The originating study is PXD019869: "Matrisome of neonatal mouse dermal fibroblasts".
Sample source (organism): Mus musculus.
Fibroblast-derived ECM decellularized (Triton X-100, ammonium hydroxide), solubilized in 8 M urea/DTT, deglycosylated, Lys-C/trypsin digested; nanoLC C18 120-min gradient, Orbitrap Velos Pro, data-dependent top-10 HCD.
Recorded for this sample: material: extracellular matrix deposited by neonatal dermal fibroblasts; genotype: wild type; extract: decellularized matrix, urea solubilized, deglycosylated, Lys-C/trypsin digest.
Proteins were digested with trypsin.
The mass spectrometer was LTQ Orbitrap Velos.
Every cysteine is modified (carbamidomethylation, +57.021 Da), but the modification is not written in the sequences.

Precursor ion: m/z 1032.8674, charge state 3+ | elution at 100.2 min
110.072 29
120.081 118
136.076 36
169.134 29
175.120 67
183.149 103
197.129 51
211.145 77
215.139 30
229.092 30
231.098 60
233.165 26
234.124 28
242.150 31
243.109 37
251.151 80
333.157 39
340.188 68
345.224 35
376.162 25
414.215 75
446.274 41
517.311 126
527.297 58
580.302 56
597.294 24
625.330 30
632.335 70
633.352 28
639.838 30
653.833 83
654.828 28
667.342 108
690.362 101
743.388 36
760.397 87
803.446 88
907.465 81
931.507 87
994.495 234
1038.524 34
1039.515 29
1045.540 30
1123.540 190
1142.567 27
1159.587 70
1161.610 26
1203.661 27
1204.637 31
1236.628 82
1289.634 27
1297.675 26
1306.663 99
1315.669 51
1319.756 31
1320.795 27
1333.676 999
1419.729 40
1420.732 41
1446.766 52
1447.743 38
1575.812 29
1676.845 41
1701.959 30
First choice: IHYLYLQNNFITELPLESFQN(deam)ATGLR picked at isotope +1 [very likely]
Formula: C143H215N35O42
Cleavages seen: 23 of 25
Taxon: Mus musculus
Neutral mass: 3095.580 Da (M+1 peak)
Order not shown by the fragments: I1-H2, G24-L25
Explained peaks: Imm-H 110.072, Imm-F 120.081, Imm-Y 136.076, y_1 175.120, internal LP-CO 183.149, internal IT-H2O 197.129, internal LP 211.145, internal IT 215.139, internal NN 229.092, internal TE 231.098, internal LQ 242.150, internal QN 243.109, b_2 251.151, internal ELP 340.188, y_3 345.224, internal NNF 376.162, b_3 414.215, y_4 446.274, y_5 517.311, b_4 527.297, b_9++ 580.302, y_6 632.335, b_10++ 653.833, y_12++ 667.342, b_5 690.362, y_7 760.397, b_6 803.446, y_8 907.465, b_7 931.507, y_9 994.495, b_8 1045.540, y_10 1123.540, b_9-NH3 1142.567, b_9 1159.587, y_11 1236.628, b_10-NH3 1289.634, b_10 1306.663, y_12-H2O 1315.669, y_12 1333.676, b_11 1419.729, b_11 13C 1420.732, y_13 1446.766, y_14 1575.812, y_15 1676.845